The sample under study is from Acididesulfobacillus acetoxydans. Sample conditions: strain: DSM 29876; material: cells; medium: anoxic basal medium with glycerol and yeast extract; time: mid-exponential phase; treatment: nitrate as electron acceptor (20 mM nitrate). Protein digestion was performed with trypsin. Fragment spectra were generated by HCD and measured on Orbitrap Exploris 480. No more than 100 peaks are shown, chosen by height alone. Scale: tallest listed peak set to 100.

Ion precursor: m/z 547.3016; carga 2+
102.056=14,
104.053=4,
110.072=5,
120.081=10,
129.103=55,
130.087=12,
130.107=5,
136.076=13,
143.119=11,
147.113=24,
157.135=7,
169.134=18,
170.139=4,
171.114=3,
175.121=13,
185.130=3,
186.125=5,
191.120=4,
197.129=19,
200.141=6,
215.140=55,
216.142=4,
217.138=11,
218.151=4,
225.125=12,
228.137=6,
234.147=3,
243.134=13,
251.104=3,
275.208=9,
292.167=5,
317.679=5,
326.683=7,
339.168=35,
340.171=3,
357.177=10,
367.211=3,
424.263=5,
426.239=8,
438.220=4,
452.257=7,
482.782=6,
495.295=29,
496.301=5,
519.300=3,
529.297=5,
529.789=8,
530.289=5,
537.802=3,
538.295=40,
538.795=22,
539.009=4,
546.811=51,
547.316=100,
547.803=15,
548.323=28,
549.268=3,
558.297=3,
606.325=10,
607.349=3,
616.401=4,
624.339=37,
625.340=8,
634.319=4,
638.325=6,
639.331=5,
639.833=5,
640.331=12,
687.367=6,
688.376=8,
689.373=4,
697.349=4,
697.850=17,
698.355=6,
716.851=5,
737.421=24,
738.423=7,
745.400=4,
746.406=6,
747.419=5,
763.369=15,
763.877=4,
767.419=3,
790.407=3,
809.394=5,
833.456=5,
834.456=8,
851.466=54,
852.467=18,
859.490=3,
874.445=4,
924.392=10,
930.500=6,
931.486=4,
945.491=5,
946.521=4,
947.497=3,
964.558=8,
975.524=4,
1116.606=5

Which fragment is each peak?
102.056 -> a1+, 129.103 -> y1-H2O+, 130.087 -> y1-NH3+, 130.107 -> y1-H2O+ 13C, 136.076 -> Y immonium, 147.113 -> y1+, 200.141 -> int. LN-CO, 215.140 -> a2+, 216.142 -> a2+ 13C, 225.125 -> b2-H2O+, 228.137 -> int. LN, 243.134 -> b2+, 275.208 -> y2+, 292.167 -> int. YK, 339.168 -> b3-H2O+, 340.171 -> b3-H2O+ 13C, 357.177 -> b3+, 426.239 -> y7++, 452.257 -> b4-H2O+, 482.782 -> y8++, 495.295 -> y4+, 496.301 -> y4+ 13C, 538.295 -> prec-H2O++, 538.795 -> prec-H2O++ 13C, 606.325 -> y5-H2O+, 624.339 -> y5+, 625.340 -> y5+ 13C, 638.325 -> b6-H2O+, 639.331 -> b6-H2O+ 13C, 737.421 -> y6+, 738.423 -> y6+ 13C, 833.456 -> y7-H2O+, 851.466 -> y7+, 852.467 -> y7+ 13C, 947.497 -> b8+, 964.558 -> y8+

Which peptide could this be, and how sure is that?
ELNLEGYKK
Probability: 99%

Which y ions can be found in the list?
y1, y2, y4, y5, y6, y7 and y8.

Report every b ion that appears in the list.
b2, b3 and b8.

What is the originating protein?
Carbohydrate kinase PfkB (DEACI_3293, A0A8S0WQG7), residues 241 to 249.